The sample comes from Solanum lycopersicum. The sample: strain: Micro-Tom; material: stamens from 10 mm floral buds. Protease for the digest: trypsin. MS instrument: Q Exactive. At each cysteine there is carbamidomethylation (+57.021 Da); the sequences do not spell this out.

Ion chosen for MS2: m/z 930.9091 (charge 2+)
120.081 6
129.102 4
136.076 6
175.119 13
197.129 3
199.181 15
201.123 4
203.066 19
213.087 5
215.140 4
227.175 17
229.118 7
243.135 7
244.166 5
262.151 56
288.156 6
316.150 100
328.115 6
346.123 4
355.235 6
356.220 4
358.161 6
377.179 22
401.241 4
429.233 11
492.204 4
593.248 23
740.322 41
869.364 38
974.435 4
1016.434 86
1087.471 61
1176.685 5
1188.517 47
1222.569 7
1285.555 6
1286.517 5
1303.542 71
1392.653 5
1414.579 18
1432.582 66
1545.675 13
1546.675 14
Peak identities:
- immonium F, 120.081
- y1, 175.119
- int LL-CO, 199.181
- int DL-CO, 201.123
- b2, 203.066
- int LE-CO, 215.140
- int LL, 227.175
- int DL, 229.118
- int LE, 243.135
- y2, 262.151
- a3, 288.156
- b3, 316.150
- int EDT-H2O, 328.115
- int EDT, 346.123
- int LLE, 356.220
- int LED, 358.161
- y3, 377.179
- a4, 401.241
- b4, 429.233
- y4, 492.204
- y5, 593.248
- y6, 740.322
- y7, 869.364
- y8, 1016.434
- y9, 1087.471
- y10, 1188.517
- y11-NH3, 1286.517
- y11, 1303.542
- y12-H2O, 1414.579
- y12, 1432.582
- y13, 1545.675
- y13 M+1, 1546.675
Putative peptide: SDLLEDTAFEFTDDSR
Confidence in the match: very strong
Other contenders: none found
Error: -1.3 ppm
Bond coverage: 14 of 15
Source protein: Farnesyl pyrophosphate synthase (FPS1, O65004)
Organism: Solanum lycopersicum
Neutral mass: 1859.804 Da
Residues whose order the peaks leave open: S1-D2